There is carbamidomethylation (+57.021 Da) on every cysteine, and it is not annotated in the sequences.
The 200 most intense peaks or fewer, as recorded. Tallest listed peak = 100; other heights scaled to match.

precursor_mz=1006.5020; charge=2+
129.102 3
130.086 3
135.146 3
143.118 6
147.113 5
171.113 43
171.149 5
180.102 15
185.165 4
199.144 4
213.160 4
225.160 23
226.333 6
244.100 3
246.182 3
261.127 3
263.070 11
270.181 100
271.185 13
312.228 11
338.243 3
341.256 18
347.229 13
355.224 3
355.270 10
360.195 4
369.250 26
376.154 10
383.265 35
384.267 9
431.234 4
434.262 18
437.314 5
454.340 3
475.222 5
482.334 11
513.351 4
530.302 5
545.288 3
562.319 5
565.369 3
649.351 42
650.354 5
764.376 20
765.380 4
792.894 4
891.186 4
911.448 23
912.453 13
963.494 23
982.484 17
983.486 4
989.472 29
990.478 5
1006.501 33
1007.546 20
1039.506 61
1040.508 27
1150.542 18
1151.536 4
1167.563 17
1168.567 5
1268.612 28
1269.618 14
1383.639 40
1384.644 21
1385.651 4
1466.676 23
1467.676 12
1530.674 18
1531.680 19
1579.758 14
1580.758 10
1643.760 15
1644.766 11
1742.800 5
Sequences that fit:
- VAVVLM[Oxidation]DTQGAFDSQSTVK - 99%
Modifications: oxidation on M6 | Protein: Atlastin-3 (Atl3, Q91YH5) | Protein positions: 136-154 | Species: Mus musculus
What each peak is:
b3 270.181
y10 1039.506
b2 171.113
y6 649.351
y13 1383.639
AVVL internal 383.265
precursor++ 1006.501
y12 1268.612
y10 M+1 1040.508
b4 369.250
y14-CH4SO 1466.676
y8 911.448
y13 M+1 1384.644
y7 764.376
y14 M+1 1531.680
y14 1530.674
a4 341.256
y11-NH3 1150.542
y4 434.262
y9 982.484
y11 1167.563
y15 1643.760
y15-CH4SO 1579.758
y12 M+1 1269.618
y3 347.229
b3 M+1 271.185
y8 M+1 912.453
y14-CH4SO M+1 1467.676
y15 M+1 1644.766
VVL internal 312.228
b5 482.334
M[Oxidation]D internal 263.070
LM[Oxidation]D internal 376.154
y15-CH4SO M+1 1580.758
AVVL internal M+1 384.267
a2 143.118
y6 M+1 650.354
y5 562.319
y11 M+1 1168.567
y1 147.113
VV-CO internal 171.149
VLM[Oxidation]D internal 475.222
y7 M+1 765.380
y9 M+1 983.486
y11-NH3 M+1 1151.536
VL internal 213.160
y13 M+2 1385.651
VV internal 199.144
VLM[Oxidation] internal 360.195
VL-CO internal 185.165
y1-H2O 129.102
y2 246.182
b6-CH4SO 565.369
y5-NH3 545.288
a5 454.340
y1-NH3 130.086
LM[Oxidation] internal 261.127

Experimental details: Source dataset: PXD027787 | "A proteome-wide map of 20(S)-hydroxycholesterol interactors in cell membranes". Taxonomy: Mus musculus. Conditions of this sample: strain: NIH3T3; material: cell lysate; extract: biotinylated 20(S)-hydroxycholesterol probe pulldown. Proteins were digested with trypsin. The fragments were produced by HCD.